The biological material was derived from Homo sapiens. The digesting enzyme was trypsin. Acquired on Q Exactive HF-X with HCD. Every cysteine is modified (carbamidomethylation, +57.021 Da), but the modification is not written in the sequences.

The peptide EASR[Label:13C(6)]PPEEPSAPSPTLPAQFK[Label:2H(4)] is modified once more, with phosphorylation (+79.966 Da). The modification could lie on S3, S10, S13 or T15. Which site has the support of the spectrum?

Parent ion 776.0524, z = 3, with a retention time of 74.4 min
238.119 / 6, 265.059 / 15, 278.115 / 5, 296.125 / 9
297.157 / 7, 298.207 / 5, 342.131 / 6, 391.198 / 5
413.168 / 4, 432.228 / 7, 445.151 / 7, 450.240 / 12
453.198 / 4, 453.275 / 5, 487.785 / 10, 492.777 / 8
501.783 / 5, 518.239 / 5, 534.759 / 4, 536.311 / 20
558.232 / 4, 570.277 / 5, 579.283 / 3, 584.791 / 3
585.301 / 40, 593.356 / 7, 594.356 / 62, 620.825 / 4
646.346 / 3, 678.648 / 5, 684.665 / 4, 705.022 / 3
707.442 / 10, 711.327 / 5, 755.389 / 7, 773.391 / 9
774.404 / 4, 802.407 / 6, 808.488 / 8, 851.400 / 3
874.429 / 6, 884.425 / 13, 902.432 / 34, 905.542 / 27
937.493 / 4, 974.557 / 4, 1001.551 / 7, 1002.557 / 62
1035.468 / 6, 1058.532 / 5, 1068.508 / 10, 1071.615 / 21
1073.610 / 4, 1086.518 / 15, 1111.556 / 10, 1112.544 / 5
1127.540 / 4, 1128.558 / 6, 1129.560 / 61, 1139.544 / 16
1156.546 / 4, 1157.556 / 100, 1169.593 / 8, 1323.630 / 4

The site is S13, that is, EASR[Label:13C(6)]PPEEPSAPS[Phospho]PTLPAQFK[Label:2H(4)]. y8(2+) at 453.275, y7 at 808.488 and y8 at 905.542: consistent with S13, not with T15. For y10(2+) at 585.301, b10 at 1086.518 and b11 at 1157.556, S13 gives a match and placement on S10 gives none. ion(s): y10(2+) at 585.301, b8 at 902.432 and b11 at 1157.556 | fits: S13 | does not fit: S3.

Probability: 99%
Peaks accounted for: {"265.059": "PS[Phospho] internal", "297.157": "PAQ internal", "298.207": "y2", "432.228": "b4-18", "450.240": "b4", "453.198": "PPEE internal", "453.275": "y8(2+)", "487.785": "y9-98(2+)", "534.759": "b10-18(2+)", "536.311": "y10-98(2+)", "570.277": "b11-18(2+)", "579.283": "b11(2+)", "585.301": "y10(2+)", "594.356": "y5", "620.825": "y11(2+)", "707.442": "y6", "773.391": "b7", "808.488": "y7", "884.425": "b8-18", "902.432": "b8", "905.542": "y8", "974.557": "y9-98", "1068.508": "b10-18", "1071.615": "y10-98", "1086.518": "b10", "1129.560": "a11", "1139.544": "b11-18", "1157.556": "b11", "1169.593": "y10", "1323.630": "b13-98"}